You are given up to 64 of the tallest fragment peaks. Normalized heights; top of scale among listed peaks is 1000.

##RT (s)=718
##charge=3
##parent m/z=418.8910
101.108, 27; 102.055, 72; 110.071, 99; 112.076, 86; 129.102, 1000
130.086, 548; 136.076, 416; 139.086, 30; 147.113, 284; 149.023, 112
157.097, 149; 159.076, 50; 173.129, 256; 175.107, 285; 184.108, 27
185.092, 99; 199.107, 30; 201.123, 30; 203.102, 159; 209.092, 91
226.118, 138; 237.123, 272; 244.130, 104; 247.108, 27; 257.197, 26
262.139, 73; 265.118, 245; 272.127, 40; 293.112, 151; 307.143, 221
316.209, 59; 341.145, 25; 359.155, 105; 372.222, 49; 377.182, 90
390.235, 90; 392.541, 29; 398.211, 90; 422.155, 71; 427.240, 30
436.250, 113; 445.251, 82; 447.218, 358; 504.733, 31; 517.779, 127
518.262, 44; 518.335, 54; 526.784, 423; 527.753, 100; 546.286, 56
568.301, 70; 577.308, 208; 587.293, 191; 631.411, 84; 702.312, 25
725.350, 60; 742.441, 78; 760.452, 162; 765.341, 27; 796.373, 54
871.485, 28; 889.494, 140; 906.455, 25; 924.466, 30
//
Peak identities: 147.113 y1; 262.139 y2; 390.235 y3; 518.335 y4; 631.411 y5; 316.209 y5++; 760.452 y6; 889.494 y7; 445.251 y7++; 526.784 y8++; 577.308 y9++; 203.102 b2; 129.102 y1-H2O; 130.086 y1-NH3; 244.130 y2-H2O; 372.222 y3-H2O; 742.441 y6-H2O; 871.485 y7-H2O; 436.250 y7-H2O++; 517.779 y8-H2O++; 518.262 y8-NH3++; 568.301 y9-H2O++; 185.092 b2-H2O; 175.107 a2; 237.123 internal TY-CO; 247.108 internal TY-H2O; 257.197 internal KK; 265.118 internal TY; 293.112 internal YE; 422.155 internal YEE; 101.108 immonium K; 102.055 immonium E; 136.076 immonium Y
Best hit: TTYEEIKKDK
Assignment confidence: 0.99
Mods: none; Monoisotopic mass: 1253.6503 Da; Precursor error: +0.7 ppm; Bond coverage: 9 of 9; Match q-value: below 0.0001; Organism: Nasonia vitripennis; Observed mass: 1253.651 Da

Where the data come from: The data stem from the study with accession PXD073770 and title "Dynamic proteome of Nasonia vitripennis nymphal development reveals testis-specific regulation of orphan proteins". The analysed material came from Nasonia vitripennis. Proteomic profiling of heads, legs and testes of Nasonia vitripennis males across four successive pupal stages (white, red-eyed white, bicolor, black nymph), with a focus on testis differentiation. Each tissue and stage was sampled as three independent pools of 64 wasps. The protein sample was treated with trypsin for digestion. The data come from Q Exactive HF.